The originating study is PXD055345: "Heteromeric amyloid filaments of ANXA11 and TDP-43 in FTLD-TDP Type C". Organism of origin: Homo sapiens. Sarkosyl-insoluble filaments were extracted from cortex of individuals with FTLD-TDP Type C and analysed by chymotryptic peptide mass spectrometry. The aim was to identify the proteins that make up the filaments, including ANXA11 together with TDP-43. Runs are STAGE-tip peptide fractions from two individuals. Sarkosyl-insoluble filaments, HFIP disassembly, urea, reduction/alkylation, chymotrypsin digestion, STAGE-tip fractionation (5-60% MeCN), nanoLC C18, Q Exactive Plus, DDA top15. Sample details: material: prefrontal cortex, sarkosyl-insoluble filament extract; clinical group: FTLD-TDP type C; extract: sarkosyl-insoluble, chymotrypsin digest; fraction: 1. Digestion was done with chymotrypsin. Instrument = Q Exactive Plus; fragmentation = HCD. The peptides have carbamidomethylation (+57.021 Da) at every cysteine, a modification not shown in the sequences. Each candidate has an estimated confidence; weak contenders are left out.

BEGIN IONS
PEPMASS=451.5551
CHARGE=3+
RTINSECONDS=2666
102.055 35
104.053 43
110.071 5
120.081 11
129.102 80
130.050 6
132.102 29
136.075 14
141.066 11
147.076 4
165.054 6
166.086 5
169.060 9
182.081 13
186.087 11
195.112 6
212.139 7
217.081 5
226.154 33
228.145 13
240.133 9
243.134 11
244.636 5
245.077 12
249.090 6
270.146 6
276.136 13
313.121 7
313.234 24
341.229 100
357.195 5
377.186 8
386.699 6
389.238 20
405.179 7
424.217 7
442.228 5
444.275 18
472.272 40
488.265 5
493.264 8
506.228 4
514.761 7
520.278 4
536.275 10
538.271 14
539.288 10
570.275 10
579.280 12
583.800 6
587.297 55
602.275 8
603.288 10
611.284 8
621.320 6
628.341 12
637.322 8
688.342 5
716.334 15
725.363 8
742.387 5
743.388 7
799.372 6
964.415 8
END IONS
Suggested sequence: RALMDETM[Oxidation]KEL [0.99]
PTMs: oxidation on M8
Chemical formula: C55H97N15O20S2
Calculated mass: 1351.6476 Da
Mass error: -3.0 ppm
Share of listed intensity explained: 57%
Backbone bonds with an ion: 8 of 10
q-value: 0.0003
Protein match: Apolipoprotein E (APOE, P02649)
Residues: 79-89
Neutral mass: 1351.643 Da
Residues the ladder does not order: R1-A2, K9-E10
Matched peaks: 132.10: y1 +L | 389.24: y3 +KE | 536.28: y4 +M[Oxidation] | 637.32: y5 +T | 228.15: b2 +RA | 341.23: b3 +L | 472.27: b4 +M | 587.30: b5 +D | 716.33: b6 +E | 964.42: b8 +TM[Oxidation] | 611.28: b10^2+ +KE | 243.13: y2-H2O | 570.28: b5-NH3 | 799.37: b7-H2O | 602.28: b10-H2O^2+ | 313.23: a3 | 444.28: a4 | 688.34: a6 | 217.08: int DE-CO | 245.08: int DE | 249.09: int TM[Oxidation] | 276.14: int M[Oxidation]K | 377.19: int TM[Oxidation]K | 405.18: int M[Oxidation]KE | 506.23: int ETM[Oxidation]K | 102.06: Imm-E | 104.05: Imm-M